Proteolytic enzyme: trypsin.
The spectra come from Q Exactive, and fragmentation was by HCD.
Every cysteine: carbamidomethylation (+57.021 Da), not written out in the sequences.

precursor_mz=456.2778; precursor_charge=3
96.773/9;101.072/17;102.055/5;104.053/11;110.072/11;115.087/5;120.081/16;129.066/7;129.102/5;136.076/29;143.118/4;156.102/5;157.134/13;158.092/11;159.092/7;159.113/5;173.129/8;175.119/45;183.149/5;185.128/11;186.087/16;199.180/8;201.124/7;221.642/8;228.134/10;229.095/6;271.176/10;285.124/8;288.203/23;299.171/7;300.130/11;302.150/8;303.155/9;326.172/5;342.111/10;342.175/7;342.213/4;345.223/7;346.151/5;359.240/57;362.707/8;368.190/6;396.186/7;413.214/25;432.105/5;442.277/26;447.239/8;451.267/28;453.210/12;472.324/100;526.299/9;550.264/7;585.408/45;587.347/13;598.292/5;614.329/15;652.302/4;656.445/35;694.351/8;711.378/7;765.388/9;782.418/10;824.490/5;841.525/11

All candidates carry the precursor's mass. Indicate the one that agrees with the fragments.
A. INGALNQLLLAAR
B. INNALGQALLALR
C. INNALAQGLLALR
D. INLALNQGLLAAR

The answer is B. Matched b and y ion counts: 4 for A, 13 for B, 11 for C and 2 for D.

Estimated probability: 0.99
Interpreted peaks: 101.072: Imm-Q, 157.134: int(AL-CO), 158.092: y1-NH3, 175.119: y1, 185.128: int(AL), 186.087: int(NA), 228.134: b2, 229.095: int(NN), 271.176: y2-NH3, 288.203: y2, 299.171: int(NAL), 300.130: int(NNA), 342.175: b3, 342.213: y3-NH3, 359.240: y3, 396.186: b4-NH3, 413.214: b4, 472.324: y4, 526.299: b5, 585.408: y5, 656.445: y6, 694.351: b7-NH3, 711.378: b7, 765.388: b8-NH3, 782.418: b8, 841.525: y8